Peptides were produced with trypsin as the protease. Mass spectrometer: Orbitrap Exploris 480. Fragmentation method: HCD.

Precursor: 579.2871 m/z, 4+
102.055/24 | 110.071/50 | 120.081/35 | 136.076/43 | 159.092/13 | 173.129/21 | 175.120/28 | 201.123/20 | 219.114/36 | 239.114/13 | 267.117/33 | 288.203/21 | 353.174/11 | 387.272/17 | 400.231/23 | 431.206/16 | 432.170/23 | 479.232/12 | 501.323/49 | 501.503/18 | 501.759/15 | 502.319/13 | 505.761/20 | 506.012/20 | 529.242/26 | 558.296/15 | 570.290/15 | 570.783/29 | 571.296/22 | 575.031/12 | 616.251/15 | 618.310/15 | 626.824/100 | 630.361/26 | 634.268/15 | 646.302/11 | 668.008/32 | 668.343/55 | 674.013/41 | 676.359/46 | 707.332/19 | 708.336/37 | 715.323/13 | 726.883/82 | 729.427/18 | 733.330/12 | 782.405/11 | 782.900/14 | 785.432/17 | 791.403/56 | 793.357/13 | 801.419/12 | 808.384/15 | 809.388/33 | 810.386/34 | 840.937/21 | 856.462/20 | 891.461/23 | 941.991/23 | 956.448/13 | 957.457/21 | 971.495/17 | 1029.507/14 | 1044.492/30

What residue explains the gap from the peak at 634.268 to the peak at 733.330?
The gap is 99.062, which matches valine (V), residue mass 99.068.

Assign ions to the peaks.
102.055: imm(E), 110.071: imm(H), 136.076: imm(Y), 173.129: TV-CO internal, 175.120: y(1), 201.123: TV internal, 239.114: HT internal, 288.203: y(2), 387.272: y(3), 432.170: b(3), 505.761: y(17) 4+, 506.012: y(17) 4+ M+1, 529.242: b(13) 3+, 558.296: y(9) 2+, 575.031: prec-NH3 4+, 616.251: b(5)-H2O, 618.310: y(10)-NH3 2+, 626.824: y(10) 2+, 630.361: y(5), 634.268: b(5), 674.013: y(17) 3+, 676.359: y(11) 2+, 715.323: b(6)-H2O, 726.883: y(12) 2+, 729.427: y(6), 733.330: b(6), 782.405: y(13)-H2O 2+, 782.900: y(13)-H2O 2+ M+1, 791.403: y(13) 2+, 793.357: b(13) 2+, 840.937: y(14) 2+, 891.461: y(15) 2+, 941.991: y(16) 2+, 1044.492: b(9)-H2O

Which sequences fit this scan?
YMHTTVETVHRDDVENVIR
Confidence in the match: almost certain
Probably co-isolated: WDASGQIPQR, 2+, precursor 579.29. Ions: 400.231: y(3), 785.432: y(7), 856.462: y(8), 971.495: y(9)